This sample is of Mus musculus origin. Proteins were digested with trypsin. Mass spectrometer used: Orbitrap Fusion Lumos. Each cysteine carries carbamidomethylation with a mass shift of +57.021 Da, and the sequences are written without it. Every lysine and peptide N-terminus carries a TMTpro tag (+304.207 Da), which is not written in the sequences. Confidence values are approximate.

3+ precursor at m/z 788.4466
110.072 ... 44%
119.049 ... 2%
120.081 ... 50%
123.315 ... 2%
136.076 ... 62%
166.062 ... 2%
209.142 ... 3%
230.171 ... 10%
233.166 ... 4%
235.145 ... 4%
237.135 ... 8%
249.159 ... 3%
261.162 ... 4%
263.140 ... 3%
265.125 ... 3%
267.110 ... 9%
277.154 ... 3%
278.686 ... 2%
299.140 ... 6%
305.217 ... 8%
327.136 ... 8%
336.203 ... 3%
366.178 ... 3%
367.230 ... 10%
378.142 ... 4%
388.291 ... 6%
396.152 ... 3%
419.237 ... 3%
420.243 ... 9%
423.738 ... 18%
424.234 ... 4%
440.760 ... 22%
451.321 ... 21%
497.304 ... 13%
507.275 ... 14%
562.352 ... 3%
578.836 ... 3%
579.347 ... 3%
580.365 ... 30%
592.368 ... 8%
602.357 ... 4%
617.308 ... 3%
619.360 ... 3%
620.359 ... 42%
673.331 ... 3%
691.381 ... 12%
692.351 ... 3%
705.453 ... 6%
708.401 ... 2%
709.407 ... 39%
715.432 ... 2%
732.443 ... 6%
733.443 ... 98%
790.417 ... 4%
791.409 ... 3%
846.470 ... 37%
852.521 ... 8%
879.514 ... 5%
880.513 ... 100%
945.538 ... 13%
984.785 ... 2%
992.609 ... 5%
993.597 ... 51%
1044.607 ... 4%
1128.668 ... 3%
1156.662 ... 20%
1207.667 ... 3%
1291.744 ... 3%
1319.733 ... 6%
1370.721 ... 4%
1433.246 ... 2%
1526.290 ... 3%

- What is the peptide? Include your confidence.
  DSILFIYYVVHEEK (prob. 0.99)

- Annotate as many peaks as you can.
  451.321 (y1), 580.365 (y2), 709.407 (y3), 846.470 (y4), 423.738 (y4 2+), 945.538 (y5), 1044.607 (y6), 1207.667 (y7), 1370.721 (y8), 420.243 (b1), 507.275 (b2), 620.359 (b3), 733.443 (b4), 880.513 (b5), 993.597 (b6), 1156.662 (b7), 1319.733 (b8), 562.352 (y2-H2O), 715.432 (b4-H2O), 592.368 (a3), 705.453 (a4), 852.521 (a5), 1128.668 (a7), 209.142 (VH-CO internal), 233.166 (LF-CO internal), 235.145 (YV-CO internal), 237.135 (VH internal), 249.159 (IY-CO internal), 261.162 (LF internal), 263.140 (YV internal), 267.110 (HE internal), 277.154 (IY internal), 299.140 (YY-CO internal), 327.136 (YY internal), 336.203 (VVH internal), 366.178 (VHE internal), 378.142 (HEE-H2O internal), 396.152 (HEE internal), 110.072 (immonium H), 120.081 (immonium F), 136.076 (immonium Y), 305.217 (cleaved tag)

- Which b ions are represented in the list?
  b1, b2, b3, b4, b5, b6, b7 and b8.

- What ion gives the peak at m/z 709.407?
  You are looking at y3 at m/z 709.407, which corresponds to the last 3 residues (EEK), charge 1+.